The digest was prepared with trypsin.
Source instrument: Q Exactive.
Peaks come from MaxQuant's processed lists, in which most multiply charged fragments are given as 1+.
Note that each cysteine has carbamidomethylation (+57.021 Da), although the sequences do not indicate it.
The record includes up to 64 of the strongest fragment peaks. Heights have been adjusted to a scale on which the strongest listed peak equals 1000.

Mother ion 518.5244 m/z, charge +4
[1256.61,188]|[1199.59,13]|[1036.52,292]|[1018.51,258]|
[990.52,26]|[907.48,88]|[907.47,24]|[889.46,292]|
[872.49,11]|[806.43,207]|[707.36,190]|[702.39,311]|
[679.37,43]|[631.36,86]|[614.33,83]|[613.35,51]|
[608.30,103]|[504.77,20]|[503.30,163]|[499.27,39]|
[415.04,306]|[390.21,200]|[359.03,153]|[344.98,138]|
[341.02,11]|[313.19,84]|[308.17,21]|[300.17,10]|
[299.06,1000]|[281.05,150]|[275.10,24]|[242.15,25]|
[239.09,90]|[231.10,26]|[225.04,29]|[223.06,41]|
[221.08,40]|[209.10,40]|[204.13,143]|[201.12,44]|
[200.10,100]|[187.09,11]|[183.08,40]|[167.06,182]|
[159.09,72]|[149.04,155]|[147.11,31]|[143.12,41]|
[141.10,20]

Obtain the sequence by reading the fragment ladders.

The precursor at m/z 518.5244 with charge 4+ has a neutral mass of 2070.068 Da.

Take water plus a proton (19.018) as the start and read the y series from the C-terminus:
y1 147.11: +128.09 = K
y2 204.13: +57.02 = G
y3 390.21: +186.08 = W
y4 503.30: +113.09 = L/I
y5 631.36: +128.06 = Q
y6 702.39: +71.03 = A
y8 872.49: +170.10 = tentatively A + V, or G + L/I, order unknown
Subtracting the last y ion from MH+: 1198.59 = a gap of unknown composition

Stepping through the b ions from the N-terminus, beginning from a proton (1.007):
b2 209.10: +208.09 = tentatively A + H, order unknown
b3 308.17: +99.07 = V
b5 608.30: +300.13 = tentatively H + Y, or N + W, order unknown
b6 707.36: +99.06 = V
b7 806.43: +99.07 = V
b8 907.48: +101.05 = T
b9 1036.52: +129.04 = E
b10 1199.59: +163.07 = Y
b11 1256.61: +57.02 = G

b 1256.61 plus y 702.39 differs from the neutral mass plus two protons by 113.08 = L/I

What the steps support is (208.09 Da)V(300.13 Da)VVTEYGLAQLWGK; they leave the rest open. L is written for L/I.

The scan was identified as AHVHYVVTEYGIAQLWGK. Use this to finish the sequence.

- AH: calculated 208.096, observed 208.09
- HY: calculated 300.122, observed 300.13
The whole peptide comes to 2070.069 Da, against 2070.068 measured.

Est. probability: 99%
Peaks accounted for: y1 at 147.11, y2 at 204.13, y3 at 390.21, y4 at 503.30, y5 at 631.36, y6 at 702.39, y8 at 872.49, b2 at 209.10, b3 at 308.17, b5 at 608.30, b6 at 707.36, b7 at 806.43, b8 at 907.48, b9 at 1036.52, b10 at 1199.59, b11 at 1256.61, y5-NH3 at 614.33, b8-H2O at 889.46, b9-H2O at 1018.51, a6 at 679.37, internal AQ at 200.10, internal VT at 201.12, internal TE at 231.10, internal QL at 242.15, internal LW at 300.17, internal IAQ at 313.19, internal VHYV at 499.27, immonium W at 159.09